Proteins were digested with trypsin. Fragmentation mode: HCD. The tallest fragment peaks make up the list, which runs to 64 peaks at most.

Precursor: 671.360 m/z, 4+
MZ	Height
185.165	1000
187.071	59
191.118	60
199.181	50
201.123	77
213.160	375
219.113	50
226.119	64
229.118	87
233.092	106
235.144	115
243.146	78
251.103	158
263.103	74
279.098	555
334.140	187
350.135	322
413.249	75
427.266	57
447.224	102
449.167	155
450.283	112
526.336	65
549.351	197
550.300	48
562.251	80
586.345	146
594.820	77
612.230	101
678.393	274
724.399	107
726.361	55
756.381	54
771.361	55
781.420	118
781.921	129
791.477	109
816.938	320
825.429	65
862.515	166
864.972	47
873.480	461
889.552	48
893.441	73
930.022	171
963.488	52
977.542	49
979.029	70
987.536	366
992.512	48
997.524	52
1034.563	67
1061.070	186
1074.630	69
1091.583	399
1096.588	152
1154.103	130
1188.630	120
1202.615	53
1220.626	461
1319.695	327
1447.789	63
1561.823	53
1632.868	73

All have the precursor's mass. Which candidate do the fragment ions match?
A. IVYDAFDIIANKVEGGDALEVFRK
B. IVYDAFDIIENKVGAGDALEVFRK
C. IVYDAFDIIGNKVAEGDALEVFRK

A, sequence IVYDAFDIIANKVEGGDALEVFRK. Matched b and y ions per candidate: 23 for A, 16 for B and 16 for C.

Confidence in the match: very strong, 99%
Assigned peaks: 185.165 -> a2; 187.071 -> DA internal; 191.118 -> AF-CO internal; 201.123 -> DI-CO internal; 213.160 -> b2; 219.113 -> AF internal; 229.118 -> DI internal; 243.146 -> NK internal; 251.103 -> YD-CO internal; 263.103 -> FD internal; 279.098 -> YD internal; 334.140 -> DAF internal; 350.135 -> YDA internal; 413.249 -> ANKV internal; 427.266 -> IANK internal; 447.224 -> AFDI internal; 449.167 -> DAFD internal; 450.283 -> y3; 549.351 -> y4; 678.393 -> y5; 724.399 -> y13++; 781.420 -> y14++; 781.921 -> y14++ isotope; 791.477 -> y6; 816.938 -> y15++; 862.515 -> y7; 864.972 -> y16-NH3++; 873.480 -> y16++; 930.022 -> y17++; 977.542 -> y8; 979.029 -> y18-NH3++; 987.536 -> y18++; 1034.563 -> y9; 1061.070 -> y19++; 1091.583 -> y10; 1096.588 -> y20++; 1154.103 -> y21++; 1202.615 -> y11-H2O; 1220.626 -> y11; 1319.695 -> y12; 1447.789 -> y13; 1561.823 -> y14; 1632.868 -> y15